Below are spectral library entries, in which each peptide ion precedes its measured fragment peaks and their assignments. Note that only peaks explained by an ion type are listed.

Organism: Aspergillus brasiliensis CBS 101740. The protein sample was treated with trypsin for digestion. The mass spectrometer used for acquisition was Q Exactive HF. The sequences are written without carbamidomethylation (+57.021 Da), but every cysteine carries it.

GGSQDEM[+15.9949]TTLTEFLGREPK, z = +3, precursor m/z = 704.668
187.107 68 y3(2+)
202.083 85 b3
244.165 99 y2
586.330 94 y5
834.418 73 y14(2+)
891.929 100 y15(2+)
975.521 82 y8
1076.570 95 y9
Probability correct: 0.99

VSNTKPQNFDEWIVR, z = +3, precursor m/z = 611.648
159.091 7 immonium W
159.112 27 a2
175.118 21 y1
187.107 15 b2
202.081 13 int. SN
212.139 10 int. TK-H2O
216.097 7 int. NT
226.118 8 int. PQ
230.149 21 int. TK
303.128 10 int. SNT
387.269 6 y3
573.348 13 y4
652.321 7 y10(2+)
652.824 8 y10(2+) 13C
684.374 6 y5-H2O
702.395 22 y5
716.361 7 y11(2+)
817.411 22 y6
823.912 5 y13(2+)
867.432 11 y14(2+)
964.477 11 y7
1078.527 9 y8
1206.586 7 y9
1286.603 8 y10-NH3
1303.641 100 y10
Probability correct: 0.99

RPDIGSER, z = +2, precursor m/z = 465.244
70.066 21 immonium P
86.097 100 immonium L/I
175.119 31 y1
254.159 14 b2
369.187 18 b3
456.729 26 parent-NH3(2+)
561.304 12 y5
773.368 15 y7
Probability correct: 0.95

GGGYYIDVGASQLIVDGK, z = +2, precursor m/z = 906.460
129.101 15 y1-H2O
136.076 100 immonium Y
172.071 13 b3
204.134 36 y2
249.159 15 int. YI-CO
277.156 13 int. YI
307.139 60 a4
319.160 32 y3
335.135 36 b4
418.229 45 y4
470.205 63 a5
498.196 32 b5
531.312 20 y5
987.553 74 y10
1086.606 27 y11
1201.639 70 y12
1314.712 27 y13
Probability correct: 0.99

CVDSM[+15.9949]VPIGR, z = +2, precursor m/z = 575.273
86.097 3 immonium L/I
88.040 1 immonium D
133.043 16 a1
158.092 1 y1-NH3
175.119 7 y1
183.148 1 int. PI-CO
211.142 2 int. PI
232.111 100 a2
232.139 7 y2
235.072 2 int. SM[+15.9949]
260.106 16 b2
332.088 1 int. DSM[+15.9949]-H2O
334.142 1 int. SM[+15.9949]V
345.224 2 y3
350.100 3 int. DSM[+15.9949]
357.120 2 b3-H2O
375.132 12 b3
424.262 2 y4-H2O
425.249 6 y4-NH3
442.276 45 y4
462.163 2 b4
541.343 12 y5
543.272 2 parent-CH4SO(2+)
566.261 3 parent-H2O(2+)
591.190 2 b5-H2O
609.199 2 b5
624.381 3 y6-CH4SO
688.373 3 y6
711.412 13 y7-CH4SO
757.395 1 y7-H2O
775.410 12 y7
826.440 38 y8-CH4SO
872.428 2 y8-H2O
890.437 36 y8
925.503 2 y9-CH4SO
989.498 2 y9
Probability correct: 0.99